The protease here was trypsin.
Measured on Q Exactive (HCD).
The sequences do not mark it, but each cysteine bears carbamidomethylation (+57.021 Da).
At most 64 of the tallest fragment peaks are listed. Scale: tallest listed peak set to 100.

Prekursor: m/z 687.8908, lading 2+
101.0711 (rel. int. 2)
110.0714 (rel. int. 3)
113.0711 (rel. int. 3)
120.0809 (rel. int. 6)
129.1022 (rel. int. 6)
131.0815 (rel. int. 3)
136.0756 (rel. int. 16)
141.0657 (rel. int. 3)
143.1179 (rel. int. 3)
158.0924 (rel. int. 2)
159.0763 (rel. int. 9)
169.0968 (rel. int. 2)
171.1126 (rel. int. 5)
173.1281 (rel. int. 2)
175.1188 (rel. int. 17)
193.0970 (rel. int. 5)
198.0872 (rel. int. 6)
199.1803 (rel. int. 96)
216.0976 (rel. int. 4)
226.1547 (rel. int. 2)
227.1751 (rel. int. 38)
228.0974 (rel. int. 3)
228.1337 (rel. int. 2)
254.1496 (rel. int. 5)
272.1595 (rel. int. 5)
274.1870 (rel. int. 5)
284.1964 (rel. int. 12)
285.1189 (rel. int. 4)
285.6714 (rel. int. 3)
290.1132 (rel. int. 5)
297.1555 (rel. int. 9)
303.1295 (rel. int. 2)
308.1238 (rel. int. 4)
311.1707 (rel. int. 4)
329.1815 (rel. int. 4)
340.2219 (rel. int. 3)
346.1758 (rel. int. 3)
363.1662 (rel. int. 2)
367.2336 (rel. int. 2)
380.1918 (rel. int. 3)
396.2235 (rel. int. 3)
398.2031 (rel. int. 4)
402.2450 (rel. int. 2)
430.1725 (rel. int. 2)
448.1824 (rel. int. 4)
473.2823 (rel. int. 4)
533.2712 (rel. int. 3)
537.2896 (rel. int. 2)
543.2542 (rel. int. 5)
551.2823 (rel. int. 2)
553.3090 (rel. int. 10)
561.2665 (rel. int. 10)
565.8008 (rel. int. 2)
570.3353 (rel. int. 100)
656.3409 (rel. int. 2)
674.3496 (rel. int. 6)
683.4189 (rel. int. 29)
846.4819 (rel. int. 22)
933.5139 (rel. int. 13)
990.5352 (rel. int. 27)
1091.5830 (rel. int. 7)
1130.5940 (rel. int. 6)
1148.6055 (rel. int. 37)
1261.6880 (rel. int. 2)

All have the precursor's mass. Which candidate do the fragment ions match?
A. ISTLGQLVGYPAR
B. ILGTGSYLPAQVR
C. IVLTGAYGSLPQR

Candidate B.

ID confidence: 99%
Peaks accounted for: y1 +R 175.12 | y2 +V 274.19 | y3 +Q 402.25 | y4 +A 473.28 | y5 +P 570.34 | y6 +L 683.42 | y7 +Y 846.48 | y8 +S 933.51 | y9 +G 990.54 | y10 +T 1091.58 | y11 +G 1148.61 | y12 +L 1261.69 | b2 +IL 227.18 | b3 +G 284.20 | y1-NH3 158.09 | y5-NH3 553.31 | y10-H2O²⁺ 537.29 | y11-H2O 1130.59 | y11-H2O²⁺ 565.80 | b4-H2O 367.23 | b7-H2O 674.35 | a2 199.18 | int(GT-CO) 131.08 | int(GT-H2O) 141.07 | int(LG-CO) 143.12 | int(GT) 159.08 | int(PA) 169.10 | int(LG) 171.11 | int(GTG-H2O) 198.09 | int(GTG) 216.10 | int(QV) 228.13 | int(LGT-H2O) 254.15 | int(LGT) 272.16 | int(GSY-H2O) 290.11 | int(PAQ) 297.16 | int(GTGS) 303.13 | int(GSY) 308.12 | int(LGTG) 329.18 | int(PAQV) 396.22 | imm Q 101.07 | imm Y 136.08